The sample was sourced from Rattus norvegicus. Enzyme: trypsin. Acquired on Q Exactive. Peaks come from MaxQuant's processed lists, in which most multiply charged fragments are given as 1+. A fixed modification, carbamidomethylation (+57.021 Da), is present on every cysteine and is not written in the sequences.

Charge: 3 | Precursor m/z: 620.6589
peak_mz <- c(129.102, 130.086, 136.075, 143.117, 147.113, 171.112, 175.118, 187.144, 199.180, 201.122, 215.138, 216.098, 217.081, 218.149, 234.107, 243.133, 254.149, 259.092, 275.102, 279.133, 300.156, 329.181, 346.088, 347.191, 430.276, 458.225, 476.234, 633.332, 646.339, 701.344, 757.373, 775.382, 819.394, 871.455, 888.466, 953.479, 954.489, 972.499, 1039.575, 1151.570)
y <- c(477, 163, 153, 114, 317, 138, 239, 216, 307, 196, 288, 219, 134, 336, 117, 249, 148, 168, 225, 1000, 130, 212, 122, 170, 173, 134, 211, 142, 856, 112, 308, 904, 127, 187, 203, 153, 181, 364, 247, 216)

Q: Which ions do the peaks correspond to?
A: 129.102 [b(2)^2+], 130.086 [y(1)-17], 143.117 [int LG-28], 147.113 [y(1)], 171.112 [int LG], 187.144 [int TI-28], 201.122 [y(2)-17], 215.138 [int TI], 218.149 [y(2)], 243.133 [int IE], 259.092 [int EE], 300.156 [int IEG], 329.181 [y(3)-18], 346.088 [int DDD], 347.191 [y(3)], 458.225 [y(4)-18], 476.234 [y(4)], 646.339 [y(6)], 701.344 [b(6)], 757.373 [y(7)-18], 775.382 [y(7)], 871.455 [b(8)], 888.466 [y(8)], 954.489 [b(9)-18], 972.499 [b(9)]

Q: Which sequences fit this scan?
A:
* KKVDDDLGTIEGLEEAK, probability 99%

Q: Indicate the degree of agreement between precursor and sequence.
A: Error in ppm: +1.3 (calculated m/z 620.6581).

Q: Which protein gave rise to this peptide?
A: Myosin-10 (Myh10, Q9JLT0), residues 1378 to 1394.

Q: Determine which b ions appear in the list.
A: b2, b6, b8 and b9.